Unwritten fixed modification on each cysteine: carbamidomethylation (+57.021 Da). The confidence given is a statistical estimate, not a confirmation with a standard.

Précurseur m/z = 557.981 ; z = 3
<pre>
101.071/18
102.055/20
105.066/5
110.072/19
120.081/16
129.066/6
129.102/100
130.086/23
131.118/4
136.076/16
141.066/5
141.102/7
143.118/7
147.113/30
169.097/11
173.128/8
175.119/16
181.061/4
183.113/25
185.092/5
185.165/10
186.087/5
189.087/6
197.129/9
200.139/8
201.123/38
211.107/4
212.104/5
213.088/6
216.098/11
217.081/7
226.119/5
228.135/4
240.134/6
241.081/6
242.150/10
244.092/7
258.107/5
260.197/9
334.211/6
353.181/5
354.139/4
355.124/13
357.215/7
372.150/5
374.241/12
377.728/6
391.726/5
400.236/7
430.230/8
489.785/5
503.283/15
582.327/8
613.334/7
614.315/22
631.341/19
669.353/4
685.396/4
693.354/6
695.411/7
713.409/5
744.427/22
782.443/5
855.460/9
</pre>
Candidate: EVKKDLSQLQENLK
ID confidence: 99%
Organism: Homo sapiens; Observed mass: 1670.921 Da; Order not fixed by the main ion series: E1-K3, K4-Q8
Identified fragments:
<pre>
101.071/18 <imm. Q>
102.055/20 <a1>
105.066/5 <?>
110.072/19 <?>
120.081/16 <?>
129.066/6 <?>
129.102/100 <y1-18>
130.086/23 <y1-17>
131.118/4 <?>
136.076/16 <?>
141.066/5 <?>
141.102/7 <?>
143.118/7 <?>
147.113/30 <y1>
169.097/11 <?>
173.128/8 <?>
175.119/16 <?>
181.061/4 <?>
183.113/25 <?>
185.092/5 <?>
185.165/10 <?>
186.087/5 <?>
189.087/6 <?>
197.129/9 <?>
200.139/8 <?>
201.123/38 <a2>
211.107/4 <b2-18>
212.104/5 <?>
213.088/6 <?>
216.098/11 <?>
217.081/7 <?>
226.119/5 <?>
228.135/4 <?>
240.134/6 <?>
241.081/6 <?>
242.150/10 <?>
244.092/7 <?>
258.107/5 <?>
260.197/9 <y2>
334.211/6 <?>
353.181/5 <?>
354.139/4 <internal-QEN-18>
355.124/13 <?>
357.215/7 <b3>
372.150/5 <internal-QEN>
374.241/12 <y3>
377.728/6 <?>
391.726/5 <b7-18^2>
400.236/7 <?>
430.230/8 <?>
489.785/5 <?>
503.283/15 <y4>
582.327/8 <b5-18>
613.334/7 <y5-18>
614.315/22 <y5-17>
631.341/19 <y5>
669.353/4 <?>
685.396/4 <?>
693.354/6 <?>
695.411/7 <b6-18>
713.409/5 <?>
744.427/22 <y6>
782.443/5 <b7-18>
855.460/9 <y7-17>
</pre>

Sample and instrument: The sample material stems from Homo sapiens. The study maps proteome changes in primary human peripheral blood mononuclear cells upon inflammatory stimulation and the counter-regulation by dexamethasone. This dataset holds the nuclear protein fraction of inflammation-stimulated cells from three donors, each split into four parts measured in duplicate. Experimental condition: material: peripheral blood mononuclear cells; treatment: inflammatory stimulation; extract: nuclear proteins; method: Q Exactive LC-MS/MS. Proteins were subjected to digestion with trypsin. Peptide fragmentation: HCD.